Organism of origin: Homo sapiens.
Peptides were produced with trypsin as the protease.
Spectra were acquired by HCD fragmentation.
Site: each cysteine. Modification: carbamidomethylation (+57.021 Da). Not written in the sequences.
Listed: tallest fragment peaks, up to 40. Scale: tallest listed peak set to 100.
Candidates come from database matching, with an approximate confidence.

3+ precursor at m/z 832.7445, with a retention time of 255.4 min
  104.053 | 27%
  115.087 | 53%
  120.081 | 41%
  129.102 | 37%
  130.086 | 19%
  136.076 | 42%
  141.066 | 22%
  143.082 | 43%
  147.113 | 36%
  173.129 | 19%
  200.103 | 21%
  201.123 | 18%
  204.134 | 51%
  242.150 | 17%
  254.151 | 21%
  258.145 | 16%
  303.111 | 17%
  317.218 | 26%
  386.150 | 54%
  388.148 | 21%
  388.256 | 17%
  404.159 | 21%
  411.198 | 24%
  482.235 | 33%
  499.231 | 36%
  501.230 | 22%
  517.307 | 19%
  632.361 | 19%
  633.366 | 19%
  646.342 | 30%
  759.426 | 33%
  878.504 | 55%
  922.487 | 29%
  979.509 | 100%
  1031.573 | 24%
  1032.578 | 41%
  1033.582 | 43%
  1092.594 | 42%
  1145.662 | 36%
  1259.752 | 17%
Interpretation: (+43.01)-VGQTAFDVADEDILGYLEELQK
Estimated probability: 0.90
Formula: C110H170N26O40
Protein match: Protein phosphatase 1 regulatory subunit 12A (PPP1R12A, O14974)
Location: 264-285
Species: Homo sapiens
Observed mass: 2495.212 Da
Residues the ladder does not order: Q3-I13, L20-Q21
Labelled peaks:
mz,ion
115.087,a(1)
120.081,F immonium
129.102,y(1)-H2O
130.086,y(1)-NH3
136.076,Y immonium
143.082,b(1)
147.113,y(1)
200.103,b(2)
242.150,LQ internal
258.145,y(2)-NH3
388.256,y(3)
411.198,b(4)-H2O
482.235,b(5)-H2O
646.342,y(5)
759.426,y(6)
922.487,y(7)
979.509,y(8)
1092.594,y(9)